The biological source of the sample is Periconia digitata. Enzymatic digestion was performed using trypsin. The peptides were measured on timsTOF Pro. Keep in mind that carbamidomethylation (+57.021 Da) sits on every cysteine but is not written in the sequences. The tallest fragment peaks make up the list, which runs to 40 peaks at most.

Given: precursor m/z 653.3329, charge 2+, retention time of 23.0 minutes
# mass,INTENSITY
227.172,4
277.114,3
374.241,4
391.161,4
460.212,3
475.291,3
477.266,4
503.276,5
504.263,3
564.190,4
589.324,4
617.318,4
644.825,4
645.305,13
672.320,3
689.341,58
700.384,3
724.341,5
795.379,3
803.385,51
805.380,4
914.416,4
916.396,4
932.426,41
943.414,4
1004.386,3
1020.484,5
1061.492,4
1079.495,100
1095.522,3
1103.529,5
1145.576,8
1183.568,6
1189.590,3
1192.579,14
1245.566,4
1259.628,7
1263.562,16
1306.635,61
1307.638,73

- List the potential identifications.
  ILFENPDQTTK, probability 99%

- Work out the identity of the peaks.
  * 227.17 = b2
* 277.11 = internal-FE
* 374.24 = b3
* 391.16 = internal-FEN
* 477.27 = y4
* 644.83 = precursor-NH3^2
* 672.32 = y6-NH3
* 689.34 = y6
* 803.39 = y7
* 914.42 = y8-H2O
* 932.43 = y8
* 1061.49 = y9-H2O
* 1079.50 = y9
* 1192.58 = y10